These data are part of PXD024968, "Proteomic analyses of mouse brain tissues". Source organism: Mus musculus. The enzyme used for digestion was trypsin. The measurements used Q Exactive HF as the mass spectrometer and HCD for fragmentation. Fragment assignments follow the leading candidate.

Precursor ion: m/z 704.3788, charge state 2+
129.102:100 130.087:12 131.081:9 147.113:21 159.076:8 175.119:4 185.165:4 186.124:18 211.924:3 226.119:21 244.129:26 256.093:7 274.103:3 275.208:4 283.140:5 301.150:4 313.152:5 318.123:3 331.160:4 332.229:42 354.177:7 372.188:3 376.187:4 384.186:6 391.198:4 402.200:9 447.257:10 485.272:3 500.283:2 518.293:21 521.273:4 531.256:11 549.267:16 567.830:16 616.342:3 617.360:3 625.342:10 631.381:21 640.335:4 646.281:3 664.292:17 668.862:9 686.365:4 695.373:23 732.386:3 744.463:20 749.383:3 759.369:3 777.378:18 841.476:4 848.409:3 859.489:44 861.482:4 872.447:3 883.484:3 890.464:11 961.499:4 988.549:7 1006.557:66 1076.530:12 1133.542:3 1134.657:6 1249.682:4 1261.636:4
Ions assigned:
147.11: y1
275.21: y2
332.23: y3
447.26: y4
518.29: y5
631.38: y6
744.46: y7
859.49: y8
1006.56: y9
1134.66: y10
567.83: y10++
1249.68: y11
625.34: y11++
668.86: y12++
159.08: b2
274.10: b3
402.20: b4
549.27: b5
664.29: b6
777.38: b7
890.46: b8
961.50: b9
1076.53: b10
1133.54: b11
1261.64: b12
129.10: y1-H2O
130.09: y1-NH3
500.28: y5-H2O
841.48: y8-H2O
988.55: y9-H2O
616.34: y11-H2O++
256.09: b3-H2O
384.19: b4-H2O
531.26: b5-H2O
646.28: b6-H2O
759.37: b7-H2O
872.45: b8-H2O
131.08: a2
521.27: a5
749.38: a7
695.37: precursor-H2O++
186.12: int GK
244.13: int DK
301.15: int DGK
313.15: int SDK-H2O
331.16: int SDK
372.19: int ADGK
376.19: int FDI
391.20: int DKF
Suggested sequence: ASDKFDIIADGKK 99%
Modifications: none
Elemental formula: C62H102N16O21
Calculated mass: 1406.7405 Da
Cleavages seen: 12 of 12
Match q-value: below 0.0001
Protein's organism: Mus musculus
Measured neutral mass: 1406.743 Da